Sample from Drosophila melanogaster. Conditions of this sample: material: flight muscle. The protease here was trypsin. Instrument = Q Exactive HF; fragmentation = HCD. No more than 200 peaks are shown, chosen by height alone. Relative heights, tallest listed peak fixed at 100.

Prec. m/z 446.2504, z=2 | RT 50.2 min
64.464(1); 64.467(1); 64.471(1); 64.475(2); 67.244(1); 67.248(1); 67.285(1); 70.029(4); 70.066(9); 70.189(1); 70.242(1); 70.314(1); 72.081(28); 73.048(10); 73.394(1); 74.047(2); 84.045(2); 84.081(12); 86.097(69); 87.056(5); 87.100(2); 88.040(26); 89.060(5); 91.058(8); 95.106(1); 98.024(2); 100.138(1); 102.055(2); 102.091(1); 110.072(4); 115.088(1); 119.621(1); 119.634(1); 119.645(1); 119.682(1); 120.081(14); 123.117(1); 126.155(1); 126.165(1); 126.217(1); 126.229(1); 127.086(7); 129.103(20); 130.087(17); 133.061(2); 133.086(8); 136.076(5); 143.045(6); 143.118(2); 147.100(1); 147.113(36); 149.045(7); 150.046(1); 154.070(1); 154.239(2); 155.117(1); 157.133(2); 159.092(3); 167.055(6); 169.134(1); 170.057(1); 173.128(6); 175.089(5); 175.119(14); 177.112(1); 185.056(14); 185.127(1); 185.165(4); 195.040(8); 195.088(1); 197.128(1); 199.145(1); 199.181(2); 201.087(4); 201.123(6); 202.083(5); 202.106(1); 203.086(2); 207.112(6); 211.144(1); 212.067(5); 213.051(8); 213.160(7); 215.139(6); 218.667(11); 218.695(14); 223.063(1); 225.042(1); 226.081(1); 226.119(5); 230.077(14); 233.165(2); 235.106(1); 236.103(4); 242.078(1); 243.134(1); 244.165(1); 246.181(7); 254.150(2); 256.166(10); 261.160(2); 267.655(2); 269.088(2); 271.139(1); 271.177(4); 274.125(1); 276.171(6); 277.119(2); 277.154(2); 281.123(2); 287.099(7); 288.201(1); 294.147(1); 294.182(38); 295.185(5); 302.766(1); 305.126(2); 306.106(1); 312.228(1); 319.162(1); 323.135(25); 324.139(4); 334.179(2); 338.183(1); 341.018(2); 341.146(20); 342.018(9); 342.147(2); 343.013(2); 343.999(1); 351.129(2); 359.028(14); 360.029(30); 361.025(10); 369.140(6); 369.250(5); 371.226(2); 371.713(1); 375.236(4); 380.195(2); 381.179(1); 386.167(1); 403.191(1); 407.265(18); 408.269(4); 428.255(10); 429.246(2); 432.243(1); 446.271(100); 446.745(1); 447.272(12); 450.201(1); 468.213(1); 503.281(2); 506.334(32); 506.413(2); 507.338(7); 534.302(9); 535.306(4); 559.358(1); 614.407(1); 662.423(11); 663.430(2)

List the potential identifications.
DNGVVLFK (confidence 0.99)

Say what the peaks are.
Imm-V 72.081
Imm-K-NH3 84.081
Imm-L/I 86.097
Imm-N 87.056
Imm-L/I M+1 87.100
a(1) 88.040
Imm-F 120.081
y(1)-H2O 129.103
y(1)-NH3 130.087
y(1) 147.113
internal-VL-CO 185.165
internal-VV 199.145
a(2) 202.083
a(2) M+1 203.086
b(2)-H2O 212.067
b(2)-NH3 213.051
internal-VL 213.160
b(2) 230.077
internal-LF-CO 233.165
internal-GVV 256.166
internal-LF 261.160
b(3)-H2O 269.088
internal-NGV 271.139
y(2)-H2O 276.171
y(2)-NH3 277.154
b(3) 287.099
y(2) 294.182
y(2) M+1 295.185
internal-VVL 312.228
b(4)-NH3 369.140
internal-GVVL 369.250
b(4) 386.167
y(3) 407.265
y(3) M+1 408.269
b(5)-NH3 468.213
y(4) 506.334
y(4) M+1 507.338
y(6) 662.423
y(6) M+1 663.430

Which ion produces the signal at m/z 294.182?
m/z 294.182 corresponds to y(2), i.e. the last 2 residues (FK), charge 1+.

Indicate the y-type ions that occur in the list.
y1, y2, y3, y4 and y6.

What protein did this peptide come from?
Protein disulfide-isomerase (Pdi, P54399), residues 200 to 207.

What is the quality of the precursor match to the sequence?
Against the calculated m/z of 446.2504, the error is +0.1 ppm.